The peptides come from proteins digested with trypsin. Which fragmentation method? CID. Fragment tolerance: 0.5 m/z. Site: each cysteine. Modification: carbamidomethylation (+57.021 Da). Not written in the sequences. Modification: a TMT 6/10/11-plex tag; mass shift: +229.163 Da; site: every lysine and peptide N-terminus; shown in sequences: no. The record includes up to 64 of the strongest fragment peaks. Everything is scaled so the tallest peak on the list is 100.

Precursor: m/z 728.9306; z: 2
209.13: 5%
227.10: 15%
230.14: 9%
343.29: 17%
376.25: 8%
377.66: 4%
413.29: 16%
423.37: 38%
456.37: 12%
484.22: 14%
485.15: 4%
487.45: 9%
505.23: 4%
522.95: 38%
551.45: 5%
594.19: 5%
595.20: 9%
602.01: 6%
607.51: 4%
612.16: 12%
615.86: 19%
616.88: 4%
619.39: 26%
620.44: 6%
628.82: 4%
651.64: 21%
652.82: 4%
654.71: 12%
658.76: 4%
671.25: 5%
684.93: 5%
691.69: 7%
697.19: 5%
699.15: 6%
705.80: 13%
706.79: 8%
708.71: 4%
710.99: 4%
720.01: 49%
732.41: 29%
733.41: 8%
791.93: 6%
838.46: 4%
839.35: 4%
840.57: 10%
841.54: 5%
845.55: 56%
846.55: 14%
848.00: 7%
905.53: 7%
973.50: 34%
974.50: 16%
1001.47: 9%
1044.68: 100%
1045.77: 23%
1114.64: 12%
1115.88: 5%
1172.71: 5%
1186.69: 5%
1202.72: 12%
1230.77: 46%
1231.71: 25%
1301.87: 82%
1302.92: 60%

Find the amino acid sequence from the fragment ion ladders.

At charge 2+, a precursor m/z of 728.9306 gives a neutral mass of 1455.847 Da.

From a start of water plus a proton (19.018), the y ions read from the C-terminal end:
y2 227.10: +208.08 = a mass that would fit A + H
y3 413.29: +186.19 = W
y4 484.22: +70.93 = A
y5 612.16: +127.94 = Q
y7 838.46: +226.30 = a mass that would fit E + P, or L/I + L/I
y8 1001.47: +163.01 = Y
y9 1114.64: +113.17 = L/I
Interval from the last y ion to the full peptide (MH+): 342.21 = L/I with the terminal +229.16

The b-ion series, read from the N-terminus, with a start of 1.007 (one proton):
b1 343.29: +342.28 = L/I with the terminal +229.16
b2 456.37: +113.08 = L/I
b3 619.39: +163.02 = Y
b4 732.41: +113.02 = L/I
b5 845.55: +113.14 = L/I
b6 973.50: +127.95 = Q
b7 1044.68: +71.18 = A
b8 1230.77: +186.09 = W
b9 1301.87: +71.10 = A
End of the b ladder to MH+ - H2O: 136.97 = H

So the match is ILYLIQAWAH, and its mass works out to 1455.844 Da. The ladders do not distinguish L from I.

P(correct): 0.99
Interpreted peaks:
m/z 227.10: y2
m/z 413.29: y3
m/z 484.22: y4
m/z 612.16: y5
m/z 838.46: y7
m/z 1001.47: y8
m/z 1114.64: y9
m/z 343.29: b1
m/z 456.37: b2
m/z 619.39: b3
m/z 732.41: b4
m/z 845.55: b5
m/z 973.50: b6
m/z 1044.68: b7
m/z 1230.77: b8
m/z 1301.87: b9
m/z 209.13: y2-H2O
m/z 594.19: y5-H2O
m/z 595.20: y5-NH3
m/z 1202.72: a8
m/z 720.01: precursor-H2O++
m/z 485.15: y4 isotope
m/z 620.44: b3 isotope
m/z 733.41: b4 isotope
m/z 846.55: b5 isotope
m/z 974.50: b6 isotope
m/z 1045.77: b7 isotope
m/z 1231.71: b8 isotope
m/z 1302.92: b9 isotope